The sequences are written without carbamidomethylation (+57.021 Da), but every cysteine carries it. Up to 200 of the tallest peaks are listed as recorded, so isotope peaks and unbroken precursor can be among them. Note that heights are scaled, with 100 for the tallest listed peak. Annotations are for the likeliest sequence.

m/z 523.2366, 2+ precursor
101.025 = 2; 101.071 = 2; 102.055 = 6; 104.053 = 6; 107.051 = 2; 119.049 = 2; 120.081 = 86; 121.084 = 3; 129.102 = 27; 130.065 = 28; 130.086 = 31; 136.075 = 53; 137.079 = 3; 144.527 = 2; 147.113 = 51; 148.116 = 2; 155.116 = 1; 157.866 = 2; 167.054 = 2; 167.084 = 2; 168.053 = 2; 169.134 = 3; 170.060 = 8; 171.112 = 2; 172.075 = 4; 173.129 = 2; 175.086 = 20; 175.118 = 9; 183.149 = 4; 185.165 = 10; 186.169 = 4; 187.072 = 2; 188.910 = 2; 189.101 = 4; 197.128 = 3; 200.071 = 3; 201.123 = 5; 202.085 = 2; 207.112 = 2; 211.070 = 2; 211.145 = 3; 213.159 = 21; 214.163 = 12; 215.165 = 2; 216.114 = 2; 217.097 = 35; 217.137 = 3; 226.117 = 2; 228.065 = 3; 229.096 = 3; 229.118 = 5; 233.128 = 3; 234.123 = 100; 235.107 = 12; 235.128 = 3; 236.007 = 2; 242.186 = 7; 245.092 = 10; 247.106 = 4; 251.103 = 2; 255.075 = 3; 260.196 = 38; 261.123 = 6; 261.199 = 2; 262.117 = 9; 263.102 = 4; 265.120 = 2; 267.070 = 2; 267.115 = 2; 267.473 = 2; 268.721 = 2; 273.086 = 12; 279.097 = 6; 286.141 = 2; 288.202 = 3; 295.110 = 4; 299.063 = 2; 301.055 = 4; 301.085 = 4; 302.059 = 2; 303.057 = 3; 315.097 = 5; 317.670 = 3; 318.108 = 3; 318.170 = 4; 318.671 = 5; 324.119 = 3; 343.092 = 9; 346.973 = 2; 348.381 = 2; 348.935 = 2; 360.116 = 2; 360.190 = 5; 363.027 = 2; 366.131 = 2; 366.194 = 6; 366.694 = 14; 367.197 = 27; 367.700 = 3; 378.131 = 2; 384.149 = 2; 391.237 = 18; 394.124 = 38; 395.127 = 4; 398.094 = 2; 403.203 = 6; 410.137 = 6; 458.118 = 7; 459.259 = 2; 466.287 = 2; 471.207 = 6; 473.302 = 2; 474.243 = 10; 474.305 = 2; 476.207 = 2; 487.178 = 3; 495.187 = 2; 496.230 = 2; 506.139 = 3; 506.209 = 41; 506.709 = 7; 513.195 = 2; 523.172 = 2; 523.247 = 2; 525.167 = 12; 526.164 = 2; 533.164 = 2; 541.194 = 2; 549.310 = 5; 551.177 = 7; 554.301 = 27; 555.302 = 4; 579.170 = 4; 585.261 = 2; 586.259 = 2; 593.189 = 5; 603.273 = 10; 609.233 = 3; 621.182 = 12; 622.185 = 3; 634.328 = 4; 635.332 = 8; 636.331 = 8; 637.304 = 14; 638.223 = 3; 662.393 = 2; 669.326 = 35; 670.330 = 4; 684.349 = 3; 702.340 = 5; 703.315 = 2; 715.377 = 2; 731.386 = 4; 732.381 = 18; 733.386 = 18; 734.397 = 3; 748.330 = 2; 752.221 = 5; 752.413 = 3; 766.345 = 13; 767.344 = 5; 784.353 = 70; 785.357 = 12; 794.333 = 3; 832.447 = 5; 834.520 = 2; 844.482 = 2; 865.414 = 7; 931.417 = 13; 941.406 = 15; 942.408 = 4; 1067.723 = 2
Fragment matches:
104.053	imm(M)
120.081	imm(F)
121.084	imm(F) 13C
129.102	y1-H2O
130.086	y1-NH3
136.075	imm(Y)
137.079	imm(Y) 13C
147.113	y1
148.116	y1 13C
234.123	a2
235.107	internal-FD-CO
235.128	a2 13C
242.186	y2-H2O
245.092	b2-NH3
251.103	internal-DY-CO
260.196	y2
261.199	y2 13C
262.117	b2
263.102	internal-FD
267.115	internal-YM-CO
279.097	internal-DY
295.110	internal-YM
360.116	b3-NH3
378.131	internal-FDD
391.237	y3
394.124	internal-DDY
395.127	internal-DDY 13C
410.137	internal-DYM
525.167	internal-DDYM
541.194	internal-FDDY
554.301	y4
555.302	y4 13C
669.326	y5
670.330	y5 13C
766.345	y6-H2O
767.344	y6-H2O 13C
784.353	y6
785.357	y6 13C
931.417	y7
Leading candidate: NFDDYMLK
Estimated confidence: 99%
Not ruled out: none found
Modifications: none; Chemical formula: C47H68N10O15S; Calculated monoisotopic mass: 1044.4586 Da; Backbone bonds with an ion: 7 of 7; Source protein: Nuclear pore protein (AXG93_4360s1360, A0A176W2U5); Residues whose order the peaks leave open: none

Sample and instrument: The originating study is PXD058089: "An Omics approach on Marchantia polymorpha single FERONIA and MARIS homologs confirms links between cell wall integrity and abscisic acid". This one is from Marchantia polymorpha. The sample: run type: fraction series; material: thallus with rhizoids; pooled conditions: Tak-1, Tak-2, Mpfer-1, Mpmri-1; extract: strong cation exchange fractionation; fraction: SCX fraction 6. Peptides were produced with trypsin as the protease. MS/MS on Q Exactive Plus, fragmentation by HCD.